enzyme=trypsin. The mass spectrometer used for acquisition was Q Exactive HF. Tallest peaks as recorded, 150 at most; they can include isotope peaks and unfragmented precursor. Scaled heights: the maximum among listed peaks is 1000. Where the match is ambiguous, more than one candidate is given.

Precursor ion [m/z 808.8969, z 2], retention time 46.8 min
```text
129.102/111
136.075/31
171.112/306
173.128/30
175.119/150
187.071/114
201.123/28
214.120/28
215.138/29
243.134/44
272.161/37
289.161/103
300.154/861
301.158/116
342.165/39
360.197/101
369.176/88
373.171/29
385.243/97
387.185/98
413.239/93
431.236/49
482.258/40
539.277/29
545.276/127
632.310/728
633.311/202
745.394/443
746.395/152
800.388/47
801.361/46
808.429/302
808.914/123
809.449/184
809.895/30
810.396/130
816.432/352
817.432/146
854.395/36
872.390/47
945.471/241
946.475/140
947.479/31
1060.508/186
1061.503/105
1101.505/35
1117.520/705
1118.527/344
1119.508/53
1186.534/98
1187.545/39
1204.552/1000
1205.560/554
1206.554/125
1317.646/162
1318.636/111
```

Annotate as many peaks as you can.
{"175.12": "y1 +R", "289.16": "y2 +N", "360.20": "y3 +A", "431.24": "y4 +A", "545.28": "y5 +N", "632.31": "y6 +S", "745.39": "y7 +I", "816.43": "y8 +A", "945.47": "y9 +E", "1060.51": "y10 +D", "1117.52": "y11 +G", "1204.55": "y12 +S", "1317.65": "y13 +L", "171.11": "b2 +LG", "300.15": "b3 +E", "413.24": "b4 +L", "801.36": "b8", "872.39": "b9 +A", "1186.53": "y12-H2O", "482.26": "b5-H2O", "539.28": "b6-H2O", "854.40": "b9-H2O", "272.16": "a3", "385.24": "a4", "800.39": "prec-NH3 2+", "173.13": "LS-CO internal", "187.07": "GE internal", "201.12": "LS internal", "215.14": "EL-CO internal", "243.13": "EL internal", "373.17": "LSGD internal", "387.19": "GELS internal", "301.16": "b3 isotope", "633.31": "y6 isotope", "746.40": "y7 isotope", "817.43": "y8 isotope", "946.48": "y9 isotope", "947.48": "y9 2nd isotope", "1061.50": "y10 isotope", "1118.53": "y11 isotope", "1187.55": "y12-H2O isotope", "1205.56": "y12 isotope", "1206.55": "y12 2nd isotope"}

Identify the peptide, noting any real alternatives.
LGELSGDEAISNAANR
P(correct): 99%

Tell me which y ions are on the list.
y1, y2, y3, y4, y5, y6, y7, y8, y9, y10, y11, y12 and y13.

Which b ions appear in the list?
b2, b3, b4, b8 and b9.

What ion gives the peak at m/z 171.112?
At m/z 171.112: b2, corresponding to the first 2 residues (LG), charge 1+.